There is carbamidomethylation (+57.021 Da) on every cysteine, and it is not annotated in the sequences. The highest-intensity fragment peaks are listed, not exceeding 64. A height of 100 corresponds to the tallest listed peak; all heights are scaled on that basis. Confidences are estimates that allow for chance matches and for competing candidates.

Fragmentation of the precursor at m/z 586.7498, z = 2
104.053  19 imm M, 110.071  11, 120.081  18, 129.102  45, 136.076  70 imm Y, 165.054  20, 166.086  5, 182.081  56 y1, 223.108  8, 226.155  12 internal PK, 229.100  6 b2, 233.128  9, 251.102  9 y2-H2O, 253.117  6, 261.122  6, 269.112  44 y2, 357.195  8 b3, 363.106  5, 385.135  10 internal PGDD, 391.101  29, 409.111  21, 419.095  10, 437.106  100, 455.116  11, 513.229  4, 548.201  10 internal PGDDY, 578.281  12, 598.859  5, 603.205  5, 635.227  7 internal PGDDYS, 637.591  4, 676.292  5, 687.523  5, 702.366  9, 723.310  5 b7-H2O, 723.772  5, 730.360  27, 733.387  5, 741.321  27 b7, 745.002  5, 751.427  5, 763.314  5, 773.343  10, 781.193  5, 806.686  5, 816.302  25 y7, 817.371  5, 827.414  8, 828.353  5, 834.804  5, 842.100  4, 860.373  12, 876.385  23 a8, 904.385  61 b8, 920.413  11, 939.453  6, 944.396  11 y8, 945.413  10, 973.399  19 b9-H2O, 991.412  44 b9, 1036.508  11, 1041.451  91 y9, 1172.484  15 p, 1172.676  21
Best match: MPKPGDDYSY
Confidence in the match: confident
Modifications: none; Theoretical neutral mass: 1171.4856 Da; Mass error: -0.5 ppm; Intensity explained: 52%; Cleavages seen: 6 of 9; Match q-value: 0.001; Precursor neutral mass: 1171.485 Da; Stretches of unproven order: P4-D7

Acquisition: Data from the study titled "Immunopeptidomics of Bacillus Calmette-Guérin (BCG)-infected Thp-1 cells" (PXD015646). No protease was added before measurement. Instrument for these spectra: Orbitrap Fusion Lumos.